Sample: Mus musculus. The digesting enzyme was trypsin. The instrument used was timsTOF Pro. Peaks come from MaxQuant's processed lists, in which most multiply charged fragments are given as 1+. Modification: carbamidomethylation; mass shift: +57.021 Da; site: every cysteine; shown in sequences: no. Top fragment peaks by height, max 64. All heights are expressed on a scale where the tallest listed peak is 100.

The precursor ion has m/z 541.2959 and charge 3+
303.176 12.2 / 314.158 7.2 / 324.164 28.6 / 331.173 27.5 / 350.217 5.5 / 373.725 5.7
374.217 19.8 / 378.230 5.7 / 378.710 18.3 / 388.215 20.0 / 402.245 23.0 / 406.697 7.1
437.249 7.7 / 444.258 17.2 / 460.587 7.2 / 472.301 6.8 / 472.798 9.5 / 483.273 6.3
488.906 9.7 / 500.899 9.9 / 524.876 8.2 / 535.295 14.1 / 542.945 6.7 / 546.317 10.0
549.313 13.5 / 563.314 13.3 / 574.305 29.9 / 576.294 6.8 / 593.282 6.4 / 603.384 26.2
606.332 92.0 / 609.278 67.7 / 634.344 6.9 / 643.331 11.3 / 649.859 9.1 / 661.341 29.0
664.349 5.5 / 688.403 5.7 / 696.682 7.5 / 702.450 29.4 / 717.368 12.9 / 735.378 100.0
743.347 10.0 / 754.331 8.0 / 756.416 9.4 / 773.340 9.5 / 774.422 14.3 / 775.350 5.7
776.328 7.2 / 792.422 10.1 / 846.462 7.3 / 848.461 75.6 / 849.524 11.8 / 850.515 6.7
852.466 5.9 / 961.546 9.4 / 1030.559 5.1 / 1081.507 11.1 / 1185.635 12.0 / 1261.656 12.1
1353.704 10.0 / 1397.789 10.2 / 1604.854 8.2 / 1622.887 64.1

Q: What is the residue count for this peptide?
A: A total of 14 residues.

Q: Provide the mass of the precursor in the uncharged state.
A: Using (m/z − 1.00728) × 3, the mass is 1620.866 Da.

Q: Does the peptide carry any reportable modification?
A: The answer is no.

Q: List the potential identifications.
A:
#1 SHVLHSLLEGFVQR [0.99]

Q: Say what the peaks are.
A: y2 303.176, y3 402.245, y4 549.313, y5 606.332, y6 735.378, y7 848.461, y8 961.546, y10 1185.635, y11 2+ 649.859, y12 1397.789, b3 324.164, b4 437.249, b5 574.305, b6 661.341, b6 2+ 331.173, b7 774.422, b8 2+ 444.258, y6-H2O 717.368, y9-H2O 1030.559, b6-H2O 643.331, b7-H2O 756.416, b7-H2O 2+ 378.710, a5 546.317, p-H2O 3+ 535.295, HVL internal 350.217

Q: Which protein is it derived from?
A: Helicase ARIP4 (Rad54l2, Q99NG0), residues 547 to 560.

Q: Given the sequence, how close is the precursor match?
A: The deviation from the calculated m/z of 541.2985 is -4.8 ppm.

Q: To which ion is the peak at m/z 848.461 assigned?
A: Peak m/z 848.461 -> y7: the last 7 residues (LEGFVQR), charge 1+.